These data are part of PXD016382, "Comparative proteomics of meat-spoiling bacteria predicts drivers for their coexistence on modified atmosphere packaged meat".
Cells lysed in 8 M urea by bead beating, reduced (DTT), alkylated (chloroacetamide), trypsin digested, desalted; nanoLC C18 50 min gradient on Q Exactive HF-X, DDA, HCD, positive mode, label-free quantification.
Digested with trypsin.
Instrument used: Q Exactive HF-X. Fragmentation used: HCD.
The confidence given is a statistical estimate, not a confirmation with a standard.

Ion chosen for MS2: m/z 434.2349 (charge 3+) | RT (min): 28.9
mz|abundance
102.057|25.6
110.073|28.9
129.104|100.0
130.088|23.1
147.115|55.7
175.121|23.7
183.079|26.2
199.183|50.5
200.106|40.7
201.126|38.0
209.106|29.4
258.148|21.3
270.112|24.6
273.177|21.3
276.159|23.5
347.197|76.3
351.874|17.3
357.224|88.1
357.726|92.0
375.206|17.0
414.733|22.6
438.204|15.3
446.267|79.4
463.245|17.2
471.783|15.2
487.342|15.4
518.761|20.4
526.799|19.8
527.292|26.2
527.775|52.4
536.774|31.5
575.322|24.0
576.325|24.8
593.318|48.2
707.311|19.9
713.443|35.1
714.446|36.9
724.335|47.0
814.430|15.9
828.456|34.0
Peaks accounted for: 147.115 y1 +K, 276.159 y2 +E, 347.197 y3 +A, 446.267 y4 +V, 828.456 y8, 414.733 y8++, 129.104 y1-H2O, 130.088 y1-NH3, 258.148 y2-H2O, 724.335 b7-H2O, 102.057 a1, 270.112 int. PGD
Leading candidate: ENTKPGDIVAEK (high)
Molecular formula: C55H93N15O21 | Calculated monoisotopic mass: 1299.6670 Da | Precursor mass error: +12.1 ppm | Cleavages seen: 5 of 11 | Order not fixed by the main ion series: E1-K4, P5-I8